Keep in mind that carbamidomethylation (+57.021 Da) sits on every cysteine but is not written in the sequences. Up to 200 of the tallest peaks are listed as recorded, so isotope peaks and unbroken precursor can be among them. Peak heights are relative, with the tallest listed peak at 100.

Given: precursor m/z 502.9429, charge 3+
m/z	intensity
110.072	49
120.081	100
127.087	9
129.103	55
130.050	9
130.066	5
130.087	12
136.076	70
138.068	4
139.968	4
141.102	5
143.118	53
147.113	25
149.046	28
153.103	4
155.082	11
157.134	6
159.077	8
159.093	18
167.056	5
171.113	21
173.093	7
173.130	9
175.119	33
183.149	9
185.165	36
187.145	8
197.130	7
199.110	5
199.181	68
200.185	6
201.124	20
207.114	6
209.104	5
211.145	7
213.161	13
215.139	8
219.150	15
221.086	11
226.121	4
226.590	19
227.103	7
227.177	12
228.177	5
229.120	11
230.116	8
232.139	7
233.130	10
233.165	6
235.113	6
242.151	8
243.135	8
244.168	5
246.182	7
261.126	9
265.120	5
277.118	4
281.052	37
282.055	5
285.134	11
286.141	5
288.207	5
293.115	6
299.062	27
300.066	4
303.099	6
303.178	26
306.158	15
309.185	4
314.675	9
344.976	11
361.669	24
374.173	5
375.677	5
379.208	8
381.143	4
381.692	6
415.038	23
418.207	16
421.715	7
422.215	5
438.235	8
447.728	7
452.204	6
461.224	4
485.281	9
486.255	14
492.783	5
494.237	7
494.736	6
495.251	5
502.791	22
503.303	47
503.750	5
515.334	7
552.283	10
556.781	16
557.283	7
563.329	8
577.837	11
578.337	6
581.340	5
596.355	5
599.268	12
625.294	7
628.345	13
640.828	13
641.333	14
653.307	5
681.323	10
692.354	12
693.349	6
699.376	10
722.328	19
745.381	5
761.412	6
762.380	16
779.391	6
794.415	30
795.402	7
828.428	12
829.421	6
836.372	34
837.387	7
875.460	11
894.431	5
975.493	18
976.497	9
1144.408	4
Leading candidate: IIPAHFEAPIN[Deamidated]AGR (99%)
Modifications: deamidation on N11 | Elemental formula: C69H107N19O19 | Calculated mass: 1505.7991 Da | Error: +5.2 ppm | Share of listed intensity explained: 27% | Bonds covered: 10 of 13 | Neutral mass: 1505.807 Da
Fragment ions:
175.119	y1
232.139	y2
303.178	y3
418.207	y4
628.345	y6
314.675	y6++
699.376	y7
828.428	y8
975.493	y9
556.781	y10++
640.828	y12++
227.177	b2
306.158	y6-NH3++
199.181	a2
653.307	internal PAHFEA
110.072	immonium H
120.081	immonium F
200.185	a2 isotope
557.283	y10++ isotope
641.333	y12++ isotope
976.497	y9 isotope

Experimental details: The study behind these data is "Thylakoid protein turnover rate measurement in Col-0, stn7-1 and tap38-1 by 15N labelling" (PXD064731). The sample comes from Arabidopsis thaliana. Sample conditions: strain: Col-0; genotype: wild type; treatment: 15N metabolic labelling. The protease used was trypsin. Instrument = Orbitrap Exploris 240; fragmentation = HCD.